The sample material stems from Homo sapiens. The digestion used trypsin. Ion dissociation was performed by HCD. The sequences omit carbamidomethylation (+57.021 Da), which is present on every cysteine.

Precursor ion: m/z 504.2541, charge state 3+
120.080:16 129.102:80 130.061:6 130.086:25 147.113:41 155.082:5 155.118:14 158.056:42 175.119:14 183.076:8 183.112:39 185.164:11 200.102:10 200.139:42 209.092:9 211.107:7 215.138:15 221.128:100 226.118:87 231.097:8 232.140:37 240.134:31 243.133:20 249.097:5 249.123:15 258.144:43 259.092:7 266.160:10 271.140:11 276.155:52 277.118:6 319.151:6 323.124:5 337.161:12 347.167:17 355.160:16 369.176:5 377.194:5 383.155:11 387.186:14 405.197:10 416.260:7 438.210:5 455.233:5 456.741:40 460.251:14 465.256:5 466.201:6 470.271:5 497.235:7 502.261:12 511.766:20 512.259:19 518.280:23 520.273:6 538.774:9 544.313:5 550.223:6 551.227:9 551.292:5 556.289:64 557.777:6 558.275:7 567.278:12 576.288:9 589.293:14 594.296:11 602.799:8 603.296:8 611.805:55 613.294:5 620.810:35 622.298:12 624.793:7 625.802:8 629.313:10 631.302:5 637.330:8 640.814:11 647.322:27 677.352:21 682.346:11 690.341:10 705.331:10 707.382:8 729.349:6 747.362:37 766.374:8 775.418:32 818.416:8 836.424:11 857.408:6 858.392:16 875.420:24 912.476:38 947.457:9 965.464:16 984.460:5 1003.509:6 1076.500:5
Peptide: [Carbamyl]-NLEAQHKELEEK
Est. probability: 99%
Calculated monoisotopic mass: 1509.7423 Da; Share of listed intensity explained: 43%; Source protein: Septin-7 (SEPTIN7, Q16181); Precursor neutral mass: 1509.740 Da; Order taken from the database: A4-Q5
Interpreted peaks: y1 = 147.113, y2 = 276.155, y3 = 405.197, y4 = 518.280, y5 = 647.322, y6 = 775.418, y7 = 912.476, y7++ = 456.741, y9++ = 556.289, y10++ = 620.810, y11++ = 677.352, b1 = 158.056, b2 = 271.140, b8++ = 497.235, y1-H2O = 129.102, y1-NH3 = 130.086, y2-H2O = 258.144, y3-H2O = 387.186, y5-H2O = 629.313, y8-H2O++ = 511.766, y8-NH3++ = 512.259, y10-H2O++ = 611.805, b3-NH3 = 383.155, a1 = 130.061, int(AQH) = 337.161, int(AQHK) = 465.256, int(EAQH) = 466.201